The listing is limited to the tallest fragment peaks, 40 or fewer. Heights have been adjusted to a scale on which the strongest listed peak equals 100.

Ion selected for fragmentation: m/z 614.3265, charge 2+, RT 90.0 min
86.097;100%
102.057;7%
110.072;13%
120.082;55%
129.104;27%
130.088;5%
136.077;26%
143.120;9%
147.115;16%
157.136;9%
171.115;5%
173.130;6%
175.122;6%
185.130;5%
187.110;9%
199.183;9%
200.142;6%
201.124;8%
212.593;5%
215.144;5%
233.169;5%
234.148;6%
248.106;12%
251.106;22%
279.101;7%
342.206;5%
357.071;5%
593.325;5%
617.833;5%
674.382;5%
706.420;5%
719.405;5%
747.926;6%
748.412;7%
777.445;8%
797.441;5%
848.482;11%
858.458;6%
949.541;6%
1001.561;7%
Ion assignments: 147.115 y1+ | 593.325 y5+ | 706.420 y6+ | 777.445 y7+ | 848.482 y8+ | 949.541 y9+ | 279.101 b2+ | 129.104 y1-H2O+ | 130.088 y1-NH3+ | 251.106 a2+ | 157.136 int. AI-CO | 185.130 int. AI | 86.097 Imm-L/I | 120.082 Imm-F | 136.077 Imm-Y
Peptide: DYTAAIAFLDK - 0.99
PTMs: none
Molecular formula: C57H86N12O18
Monoisotopic mass: 1226.6183 Da
Error: +16.4 ppm
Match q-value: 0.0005
Protein: DnaJ homolog subfamily C member 3 (DNAJC3, Q13217)
Protein positions: 169-179
Species: Homo sapiens
Measured neutral mass: 1226.638 Da
Peptide ends: one end was not made by the enzyme

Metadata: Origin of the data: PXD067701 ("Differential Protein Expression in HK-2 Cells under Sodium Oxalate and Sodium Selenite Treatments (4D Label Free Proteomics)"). The origin of the sample is Homo sapiens. Sample details: strain: HK-2; material: cells. Digestion enzyme: trypsin. The fragmentation method was HCD, and the measurements were made on Q Exactive.